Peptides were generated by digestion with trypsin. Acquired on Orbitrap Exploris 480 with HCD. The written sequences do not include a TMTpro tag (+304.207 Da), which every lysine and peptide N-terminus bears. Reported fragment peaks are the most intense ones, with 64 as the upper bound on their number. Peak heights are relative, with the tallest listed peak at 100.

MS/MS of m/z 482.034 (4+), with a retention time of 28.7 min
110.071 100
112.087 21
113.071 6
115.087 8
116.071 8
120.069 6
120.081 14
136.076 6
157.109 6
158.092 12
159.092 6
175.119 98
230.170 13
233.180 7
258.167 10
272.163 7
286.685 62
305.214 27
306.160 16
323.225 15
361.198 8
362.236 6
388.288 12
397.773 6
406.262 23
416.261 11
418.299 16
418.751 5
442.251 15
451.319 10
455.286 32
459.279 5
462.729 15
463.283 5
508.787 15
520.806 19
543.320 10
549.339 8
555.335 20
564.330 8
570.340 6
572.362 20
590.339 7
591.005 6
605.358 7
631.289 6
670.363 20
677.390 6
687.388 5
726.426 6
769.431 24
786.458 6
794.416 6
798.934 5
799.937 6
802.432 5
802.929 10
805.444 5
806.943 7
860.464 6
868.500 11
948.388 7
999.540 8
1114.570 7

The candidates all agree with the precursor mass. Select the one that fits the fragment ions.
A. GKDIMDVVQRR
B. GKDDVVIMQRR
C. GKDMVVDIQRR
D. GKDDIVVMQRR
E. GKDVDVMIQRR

C
Totals of matched b and y ions: 6 for A, 6 for B, 13 for C, 6 for D and 9 for E.

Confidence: confident, 99%
Fragment annotation: 112.087 -> imm R-NH3, 157.109 -> y1-H2O, 158.092 -> y1-NH3, 175.119 -> y1, 286.685 -> y4^2+, 305.214 -> tag ion, 362.236 -> b1, 397.773 -> b2^2+, 442.251 -> y3-NH3, 455.286 -> b3^2+, 459.279 -> y3, 508.787 -> y8^2+, 520.806 -> b4^2+, 555.335 -> y4-NH3, 570.340 -> b5^2+, 572.362 -> y4, 670.363 -> y5-NH3, 677.390 -> b7^2+, 687.388 -> y5, 769.431 -> y6-NH3, 786.458 -> y6, 868.500 -> y7-NH3, 999.540 -> y8-NH3, 1114.570 -> y9-NH3